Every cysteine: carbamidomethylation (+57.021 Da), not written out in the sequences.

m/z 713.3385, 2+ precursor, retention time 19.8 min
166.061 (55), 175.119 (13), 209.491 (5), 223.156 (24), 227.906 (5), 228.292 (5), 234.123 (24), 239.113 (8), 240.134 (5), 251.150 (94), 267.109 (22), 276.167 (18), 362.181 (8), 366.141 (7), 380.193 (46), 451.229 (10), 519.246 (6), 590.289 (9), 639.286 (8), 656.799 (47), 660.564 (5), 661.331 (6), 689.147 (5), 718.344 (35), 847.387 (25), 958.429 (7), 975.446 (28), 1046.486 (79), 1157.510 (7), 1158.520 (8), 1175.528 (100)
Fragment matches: y1 +R = 175.12; y2 +T = 276.17; y5 +GGE = 519.25; y6 +A = 590.29; y7 +A = 661.33; y8 +G = 718.34; y9 +E = 847.39; y10 +Q = 975.45; y11 +A = 1046.49; y12 +E = 1175.53; y13++ +H = 656.80; b2 +IH = 251.15; b3 +E = 380.19; b4 +A = 451.23; y10-NH3 = 958.43; y12-H2O = 1157.51; b3-H2O = 362.18; a2 = 223.16; internal HE-CO = 239.11; internal HE = 267.11; y12-H2O iso1 = 1158.52
First choice: IHEAQEGAAGGETR 99%
PTMs: none
Theoretical neutral mass: 1424.6644 Da
Precursor mass error: -1.4 ppm
Intensity explained: 83%
Cleavages seen: 11 of 13
Protein: Ubiquitin conjugation factor E4 B (A0A8R2ALX6)
Protein positions: 977-990
Taxon: Bombyx mori
Order not shown by the fragments: G10-E12

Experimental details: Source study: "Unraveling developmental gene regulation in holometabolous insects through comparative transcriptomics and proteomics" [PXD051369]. The sample was taken from Bombyx mori. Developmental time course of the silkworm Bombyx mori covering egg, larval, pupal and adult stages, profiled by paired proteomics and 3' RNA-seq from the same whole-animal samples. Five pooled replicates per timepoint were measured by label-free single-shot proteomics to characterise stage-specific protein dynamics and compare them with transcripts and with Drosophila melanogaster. Sample conditions: material: whole animal; time: egg, freshly laid (white); stage: egg. Proteolysis was carried out with trypsin. Spectra were acquired by HCD fragmentation; the instrument was Orbitrap Exploris 480.